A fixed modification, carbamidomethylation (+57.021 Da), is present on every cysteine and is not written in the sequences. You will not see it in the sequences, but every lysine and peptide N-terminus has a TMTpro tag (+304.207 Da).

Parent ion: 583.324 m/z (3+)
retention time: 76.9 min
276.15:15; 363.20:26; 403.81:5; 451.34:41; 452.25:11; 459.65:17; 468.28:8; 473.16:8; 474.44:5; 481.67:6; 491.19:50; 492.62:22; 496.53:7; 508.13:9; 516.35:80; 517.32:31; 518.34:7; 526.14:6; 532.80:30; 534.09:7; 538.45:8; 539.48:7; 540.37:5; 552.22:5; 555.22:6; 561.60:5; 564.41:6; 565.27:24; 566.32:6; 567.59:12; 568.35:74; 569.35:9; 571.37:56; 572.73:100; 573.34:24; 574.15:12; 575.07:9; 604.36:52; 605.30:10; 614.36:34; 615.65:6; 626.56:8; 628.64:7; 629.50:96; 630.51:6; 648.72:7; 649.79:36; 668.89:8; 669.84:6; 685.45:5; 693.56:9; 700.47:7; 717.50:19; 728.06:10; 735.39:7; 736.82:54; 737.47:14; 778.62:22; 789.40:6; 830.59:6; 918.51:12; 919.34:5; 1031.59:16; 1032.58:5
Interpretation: SFSYELILQSTR [firm]
Theoretical neutral mass: 1746.9477 Da
Source protein: DNA-dependent protein kinase catalytic subunit (PRKDC, P78527)
Protein's organism: Homo sapiens
Neutral mass: 1746.950 Da
Cleavage: one end was not made by the enzyme
Ion assignments:
y2 276.15
y3 363.20
y4-18 473.16
y4 491.19
b6^2+ 516.35
b7^2+ 572.73
y5 604.36
b8^2+ 629.50
b9^2+ 693.56
y6 717.50
b10-18^2+ 728.06
b10^2+ 736.82
b11-18^2+ 778.62
b4 789.40
y7 830.59
b5 918.51
b5 M+1 919.34
b6 1031.59
b6 M+1 1032.58

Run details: The sample derives from Homo sapiens. Digest: trypsin. Fragmentation: CID; instrument: Orbitrap Eclipse. Low-resolution MS/MS; allow 0.5 m/z on fragment masses.